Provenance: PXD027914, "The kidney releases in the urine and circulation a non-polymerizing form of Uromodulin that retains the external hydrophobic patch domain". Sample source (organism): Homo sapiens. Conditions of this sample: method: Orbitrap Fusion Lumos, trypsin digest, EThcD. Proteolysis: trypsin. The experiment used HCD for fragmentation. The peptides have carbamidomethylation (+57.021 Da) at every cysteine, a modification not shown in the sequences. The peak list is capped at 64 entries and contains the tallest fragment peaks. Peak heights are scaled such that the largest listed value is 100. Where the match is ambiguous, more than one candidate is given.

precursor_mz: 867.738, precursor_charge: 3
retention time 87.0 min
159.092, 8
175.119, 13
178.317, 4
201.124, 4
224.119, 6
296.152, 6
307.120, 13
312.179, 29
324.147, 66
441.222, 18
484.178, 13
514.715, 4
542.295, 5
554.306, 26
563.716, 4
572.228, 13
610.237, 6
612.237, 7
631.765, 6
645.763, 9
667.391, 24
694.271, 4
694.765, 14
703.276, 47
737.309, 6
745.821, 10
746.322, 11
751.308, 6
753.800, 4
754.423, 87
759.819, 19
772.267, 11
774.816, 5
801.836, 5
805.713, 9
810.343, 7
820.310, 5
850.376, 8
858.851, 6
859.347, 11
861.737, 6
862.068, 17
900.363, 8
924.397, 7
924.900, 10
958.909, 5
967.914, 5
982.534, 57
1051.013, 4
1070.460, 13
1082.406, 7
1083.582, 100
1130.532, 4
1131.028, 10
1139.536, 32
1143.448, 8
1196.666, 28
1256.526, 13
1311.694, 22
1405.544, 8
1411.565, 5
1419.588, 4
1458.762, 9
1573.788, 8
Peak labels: y1 175.119, y2 312.179, y3 441.222, y4 554.306, y5 667.391, y6 754.423, y8 982.534, y9 1083.582, y9^2 542.295, y10 1196.666, y11 1311.694, y12 1458.762, y13 1573.788, y18^2 1139.536, y19^3 805.713, b2 324.147, b3 484.178, b4 612.237, b5 772.267, b6 900.363, b7^2 514.715, b8 1143.448, b8^2 572.228, b9^2 645.763, b10 1405.544, b10^2 703.276, b11^2 759.819, b12^2 810.343, b14^2 924.397, b15^2 967.914, y17-17^2 1051.013, y18-18^2 1130.532, y18-17^2 1131.028, b8-17^2 563.716, b10-18^2 694.271, b10-17^2 694.765, b11-17^2 751.308, b12-17^2 801.836, b13-18^2 858.851, b13-17^2 859.347, b15-18^2 958.909, a2 296.152, precursor-18^3 861.737, precursor-17^3 862.068, int(IS) 201.124, W immonium 159.092, b14^2 M+1 924.900
Ranked matches:
1. WHCQCKQDFN[Deamidated]ITDISLLEHR (confidence 99%)
Formula: C112H169N33O35S2
Matched intensity: 87%
Protein's organism: Homo sapiens
Neutral mass: 2600.192 Da